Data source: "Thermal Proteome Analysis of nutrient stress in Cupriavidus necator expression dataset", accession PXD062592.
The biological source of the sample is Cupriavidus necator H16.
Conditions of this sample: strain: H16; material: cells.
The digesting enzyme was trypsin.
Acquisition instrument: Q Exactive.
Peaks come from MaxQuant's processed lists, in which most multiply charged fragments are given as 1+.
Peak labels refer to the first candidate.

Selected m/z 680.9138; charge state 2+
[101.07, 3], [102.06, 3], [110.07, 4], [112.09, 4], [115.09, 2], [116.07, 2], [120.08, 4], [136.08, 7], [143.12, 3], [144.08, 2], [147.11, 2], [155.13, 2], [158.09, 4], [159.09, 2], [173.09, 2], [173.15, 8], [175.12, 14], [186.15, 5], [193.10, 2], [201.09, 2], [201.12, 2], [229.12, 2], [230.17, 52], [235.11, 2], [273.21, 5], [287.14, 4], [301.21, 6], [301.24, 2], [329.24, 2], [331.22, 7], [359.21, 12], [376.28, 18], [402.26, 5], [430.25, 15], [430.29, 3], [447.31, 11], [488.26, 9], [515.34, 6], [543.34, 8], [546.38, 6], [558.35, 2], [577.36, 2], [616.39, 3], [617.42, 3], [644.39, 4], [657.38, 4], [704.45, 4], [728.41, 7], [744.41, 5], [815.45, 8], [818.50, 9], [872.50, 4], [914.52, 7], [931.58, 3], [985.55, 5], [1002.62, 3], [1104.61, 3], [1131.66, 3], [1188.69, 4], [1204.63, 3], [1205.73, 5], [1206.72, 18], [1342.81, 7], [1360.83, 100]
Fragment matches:
- 376.28: y_1 +K(tmt)
- 447.31: y_2 +A
- 546.38: y_3 +V
- 617.42: y_4 +A
- 704.45: y_5 +S
- 818.50: y_6 +N
- 931.58: y_7 +I
- 1002.62: y_8 +A
- 359.21: b_1 +(tmt)-E
- 430.25: b_2 +A
- 543.34: b_3 +I
- 657.38: b_4 +N
- 744.41: b_5 +S
- 815.45: b_6 +A
- 914.52: b_7 +V
- 985.55: b_8 +A
- 430.29: y_2-NH3
- 331.22: a_1
- 402.26: a_2
- 515.34: a_3
- 1360.83: precursor
- 102.06: imm E
- 230.17: intact tag
Match: (tmt)-EAINSAVAK(tmt) - 99%
Chemical formula: C54[13C]8H107N13[15N]2O18
Precursor mass error: +0.2 ppm
Explained intensity: 63%
Bonds covered: 8 of 8
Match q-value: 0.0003
From protein: Glucose-6-phosphate 1-dehydrogenase (zwf3, Q0JY26)
Position in protein: 154-162